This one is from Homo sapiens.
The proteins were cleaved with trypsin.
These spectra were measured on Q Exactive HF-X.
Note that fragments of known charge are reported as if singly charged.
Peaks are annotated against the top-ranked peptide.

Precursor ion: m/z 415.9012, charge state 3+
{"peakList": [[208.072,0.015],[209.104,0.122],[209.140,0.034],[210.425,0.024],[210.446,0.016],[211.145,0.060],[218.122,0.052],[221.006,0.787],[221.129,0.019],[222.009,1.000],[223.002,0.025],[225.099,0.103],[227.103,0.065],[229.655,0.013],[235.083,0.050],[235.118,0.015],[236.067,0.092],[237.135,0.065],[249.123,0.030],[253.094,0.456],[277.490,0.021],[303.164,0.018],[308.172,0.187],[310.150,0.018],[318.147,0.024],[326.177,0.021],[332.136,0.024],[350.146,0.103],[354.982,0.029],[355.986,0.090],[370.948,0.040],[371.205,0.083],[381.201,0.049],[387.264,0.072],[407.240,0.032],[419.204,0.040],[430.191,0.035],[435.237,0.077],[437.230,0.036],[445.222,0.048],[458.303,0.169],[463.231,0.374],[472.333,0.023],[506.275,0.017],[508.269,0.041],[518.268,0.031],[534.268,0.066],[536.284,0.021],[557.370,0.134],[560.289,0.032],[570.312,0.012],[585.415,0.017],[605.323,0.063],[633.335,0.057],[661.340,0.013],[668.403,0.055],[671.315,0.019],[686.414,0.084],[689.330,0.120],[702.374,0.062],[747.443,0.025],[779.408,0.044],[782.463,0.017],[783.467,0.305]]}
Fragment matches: 387.264: y3 +HVK[Label:2H(4)]; 458.303: y4 +A; 229.655: y4^2; 557.370: y5 +V; 686.414: y6 +E; 783.467: y7 +P; 253.094: b2 +DH; 350.146: b3 +P; 463.231: b4 +L; 560.289: b5 +P; 689.330: b6 +E; 668.403: y6-H2O; 235.083: b2-H2O; 332.136: b3-H2O; 445.222: b4-H2O; 671.315: b6-H2O; 225.099: a2; 435.237: a4; 308.172: internal VAH; 407.240: internal VAHV; 534.268: internal PEVAH; 633.335: internal PEVAHV
Rank 1: DHPLPEVAHVK[Label:2H(4)] 99%
Modified residues: a SILAC label on K11 | Formula: C56H84[2H]4N16O16 | Order not shown by the fragments: D1-H2, H9-K11